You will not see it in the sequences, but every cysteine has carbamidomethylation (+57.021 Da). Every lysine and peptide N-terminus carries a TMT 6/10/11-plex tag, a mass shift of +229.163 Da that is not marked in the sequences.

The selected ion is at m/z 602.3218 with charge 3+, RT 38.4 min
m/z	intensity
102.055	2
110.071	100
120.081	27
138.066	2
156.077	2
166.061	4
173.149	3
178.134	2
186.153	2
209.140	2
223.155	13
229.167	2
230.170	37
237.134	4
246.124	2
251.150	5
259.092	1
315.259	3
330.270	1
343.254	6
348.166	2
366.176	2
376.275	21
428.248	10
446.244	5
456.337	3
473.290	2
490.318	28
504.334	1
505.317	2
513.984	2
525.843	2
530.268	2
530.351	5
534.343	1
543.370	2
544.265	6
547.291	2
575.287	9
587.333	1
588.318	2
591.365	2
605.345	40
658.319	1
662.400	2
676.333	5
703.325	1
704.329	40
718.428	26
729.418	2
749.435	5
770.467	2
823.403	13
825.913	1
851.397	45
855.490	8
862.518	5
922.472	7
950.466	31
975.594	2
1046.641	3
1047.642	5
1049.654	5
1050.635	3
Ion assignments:
- y_1 +K, 376.275
- y_2 +N, 490.318
- y_3 +N(deam), 605.345
- y_4 +I, 718.428
- y_5 +H, 855.490
- y_5++, 428.248
- b_2 +SE, 446.244
- b_3 +E, 575.287
- b_4 +E, 704.329
- b_5 +F, 851.397
- b_6 +V, 950.466
- b_7++ +H, 544.265
- b_9++ +IN(deam), 658.319
- y_2-NH3, 473.290
- y_3-H2O, 587.333
- y_3-NH3, 588.318
- a_3, 547.291
- a_4, 676.333
- a_5, 823.403
- a_6, 922.472
- internal VH-CO, 209.140
- internal HI-CO, 223.155
- internal VH, 237.134
- internal HI, 251.150
- internal EE, 259.092
- internal HIN(deam), 366.176
- Imm-E, 102.055
- Imm-H, 110.071
- Imm-F, 120.081
- whole tag, 230.170
Call: SEEEFVHIN(deam)NK, probability 99%
Chemical formula: C74[13C]8H127N17[15N]2O26
Monoisotopic mass: 1803.9409 Da
Error: +1.5 ppm
Share of listed intensity explained: 85%
Backbone bonds with an ion: 9 of 10
Measured neutral mass: 1803.944 Da

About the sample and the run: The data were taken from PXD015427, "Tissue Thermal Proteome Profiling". Sample from Rattus norvegicus. enzyme=trypsin. The instrument in this experiment was Q Exactive; ions were fragmented by HCD.